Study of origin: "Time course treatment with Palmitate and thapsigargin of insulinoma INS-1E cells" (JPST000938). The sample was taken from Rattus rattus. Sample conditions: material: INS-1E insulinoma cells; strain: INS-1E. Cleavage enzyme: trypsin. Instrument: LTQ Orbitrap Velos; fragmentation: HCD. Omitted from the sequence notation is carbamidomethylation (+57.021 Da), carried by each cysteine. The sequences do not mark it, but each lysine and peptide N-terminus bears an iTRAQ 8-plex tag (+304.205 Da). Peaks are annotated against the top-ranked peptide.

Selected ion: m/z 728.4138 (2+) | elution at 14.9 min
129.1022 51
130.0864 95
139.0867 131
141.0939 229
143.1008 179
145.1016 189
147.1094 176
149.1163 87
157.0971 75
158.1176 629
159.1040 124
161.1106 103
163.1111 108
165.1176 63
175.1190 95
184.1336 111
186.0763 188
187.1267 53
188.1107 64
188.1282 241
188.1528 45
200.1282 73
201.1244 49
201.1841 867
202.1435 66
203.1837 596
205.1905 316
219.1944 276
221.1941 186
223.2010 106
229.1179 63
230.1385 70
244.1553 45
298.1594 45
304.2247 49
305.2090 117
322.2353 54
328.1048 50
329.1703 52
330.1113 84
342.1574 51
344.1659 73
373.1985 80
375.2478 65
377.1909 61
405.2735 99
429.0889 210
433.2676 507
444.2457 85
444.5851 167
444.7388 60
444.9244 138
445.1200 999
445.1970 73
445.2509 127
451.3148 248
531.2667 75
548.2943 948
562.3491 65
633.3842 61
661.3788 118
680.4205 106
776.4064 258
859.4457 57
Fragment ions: 451.31 = y1 +K; 680.42 = y3 +TQ; 433.27 = b1 +Q; 548.29 = b2 +D; 661.38 = b3 +I; 776.41 = b4 +D; 562.35 = y2-NH3; 531.27 = b2-NH3; 859.45 = b5-H2O; 405.27 = a1; 633.38 = a3; 445.20 = internal DIDT; 305.21 = tag ion
Peptide: QDIDTQK
Probability: 99%
Formula: C48[13C]14H106N16[15N]2O21; Calculated monoisotopic mass: 1454.8190 Da; Cleavages seen: 5 of 6; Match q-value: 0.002; From protein: DNA repair protein RAD50 (Rad50, A6HEE0); Protein positions: 1006-1012